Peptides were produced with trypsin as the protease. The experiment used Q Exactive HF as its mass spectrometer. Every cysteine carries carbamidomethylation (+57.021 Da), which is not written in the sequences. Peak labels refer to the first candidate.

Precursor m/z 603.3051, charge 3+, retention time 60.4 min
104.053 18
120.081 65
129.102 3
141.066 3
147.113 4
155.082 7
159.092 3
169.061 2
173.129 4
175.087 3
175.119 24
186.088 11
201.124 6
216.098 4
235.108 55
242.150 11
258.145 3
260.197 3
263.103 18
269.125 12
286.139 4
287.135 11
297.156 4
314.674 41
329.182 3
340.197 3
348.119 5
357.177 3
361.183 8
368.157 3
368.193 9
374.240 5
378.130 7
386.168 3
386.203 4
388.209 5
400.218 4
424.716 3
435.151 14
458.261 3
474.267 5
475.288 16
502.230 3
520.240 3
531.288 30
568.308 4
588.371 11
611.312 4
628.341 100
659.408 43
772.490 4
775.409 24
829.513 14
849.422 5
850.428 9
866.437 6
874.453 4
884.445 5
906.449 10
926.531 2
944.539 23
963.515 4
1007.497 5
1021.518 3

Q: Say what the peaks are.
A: 175.12 -> y1 | 361.18 -> y3 | 474.27 -> y4 | 531.29 -> y5 | 628.34 -> y6 | 314.67 -> y6^2+ | 775.41 -> y7 | 388.21 -> y7^2+ | 906.45 -> y8 | 1007.50 -> y9 | 186.09 -> b2 | 287.14 -> b3 | 386.20 -> b4 | 611.31 -> y6-NH3 | 169.06 -> b2-NH3 | 269.13 -> b3-H2O | 368.19 -> b4-H2O | 568.31 -> b6-H2O | 884.45 -> b10-H2O | 155.08 -> internal PG | 173.13 -> internal TV-CO | 201.12 -> internal TV | 216.10 -> internal NT | 242.15 -> internal GIA | 258.15 -> internal LSG | 357.18 -> internal GIAD | 104.05 -> M immonium | 120.08 -> F immonium

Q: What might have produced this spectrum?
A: ANTVLSGGTTMFPGIADR
ID confidence: very strong

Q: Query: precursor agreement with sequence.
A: The expected m/z is 603.3051, making the error 0.0 ppm.

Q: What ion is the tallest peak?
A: For m/z 628.341, the assignment is y6: the last 6 residues (PGIADR), charge 1+.

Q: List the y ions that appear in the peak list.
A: y1, y3, y4, y5, y6, y7, y8 and y9.